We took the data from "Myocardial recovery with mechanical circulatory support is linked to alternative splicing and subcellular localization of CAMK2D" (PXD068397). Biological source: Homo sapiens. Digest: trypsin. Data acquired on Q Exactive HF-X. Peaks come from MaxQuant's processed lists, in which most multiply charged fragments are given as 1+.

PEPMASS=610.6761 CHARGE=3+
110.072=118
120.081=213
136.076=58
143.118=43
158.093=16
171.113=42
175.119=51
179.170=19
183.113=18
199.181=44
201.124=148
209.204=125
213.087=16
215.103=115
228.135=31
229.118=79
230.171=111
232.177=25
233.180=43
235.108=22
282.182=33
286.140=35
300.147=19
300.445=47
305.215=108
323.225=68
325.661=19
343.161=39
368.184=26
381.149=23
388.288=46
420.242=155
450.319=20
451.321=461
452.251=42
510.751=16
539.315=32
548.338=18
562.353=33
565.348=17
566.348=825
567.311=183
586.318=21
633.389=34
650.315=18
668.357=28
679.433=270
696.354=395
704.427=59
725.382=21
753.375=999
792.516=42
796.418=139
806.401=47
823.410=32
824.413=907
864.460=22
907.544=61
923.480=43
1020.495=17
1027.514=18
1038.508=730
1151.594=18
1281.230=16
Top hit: [TMTpro]-DFEGAVDLLDK[TMTpro] (secure)
PTMs: a TMTpro tag on the N-terminus and a TMTpro tag on K11 | Formula: C70[13C]14H134N14[15N]4O26 | Calculated monoisotopic mass: 1829.0068 Da | Backbone bonds with an ion: 10 of 10 | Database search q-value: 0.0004 | Source protein: Exocyst complex component 8 (EXOC8, Q8IYI6) | Organism: Homo sapiens | Neutral mass: 1829.006 Da
Marked peaks:
m/z 120.081: imm(F)
m/z 143.118: internal-AV-CO
m/z 171.113: internal-AV
m/z 201.124: internal-DL-CO
m/z 215.103: internal-VD
m/z 228.135: internal-GAV
m/z 229.118: internal-DL
m/z 286.140: internal-AVD
m/z 305.215: intact tag
m/z 343.161: internal-GAVD
m/z 420.242: b1
m/z 451.321: y1
m/z 539.315: a2
m/z 548.338: y2-H2O
m/z 566.348: y2
m/z 567.311: b2
m/z 668.357: a3
m/z 679.433: y3
m/z 696.354: b3
m/z 725.382: a4
m/z 753.375: b4
m/z 792.516: y4
m/z 796.418: a5
m/z 806.401: b5-H2O
m/z 824.413: b5
m/z 907.544: y5
m/z 923.480: b6
m/z 1020.495: b7-H2O
m/z 1038.508: b7
m/z 1151.594: b8